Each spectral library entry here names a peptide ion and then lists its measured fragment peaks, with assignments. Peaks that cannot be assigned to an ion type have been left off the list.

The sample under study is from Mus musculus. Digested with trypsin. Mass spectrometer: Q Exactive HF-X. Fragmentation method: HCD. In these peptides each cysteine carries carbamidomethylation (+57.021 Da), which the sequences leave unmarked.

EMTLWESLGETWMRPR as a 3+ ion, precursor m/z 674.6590
102.0556 9 a(1)
159.0918 74 Imm-W
175.1194 15 y(1)
233.0959 17 a(2)
261.0915 7 b(2)
272.1756 14 y(2)
344.1277 19 b(3)-H2O
362.1371 7 b(3)
401.2198 7 internal TLW
411.2051 8 internal LWE-H2O
429.2149 6 internal LWE
457.2088 6 b(4)-H2O
516.7505 7 y(8)²⁺
616.8149 28 y(10)²⁺
672.3277 8 y(11)-H2O²⁺
681.3352 50 y(11)²⁺
774.3831 100 y(12)²⁺
830.9172 18 y(13)²⁺
881.4418 28 y(14)²⁺
ID confidence: very strong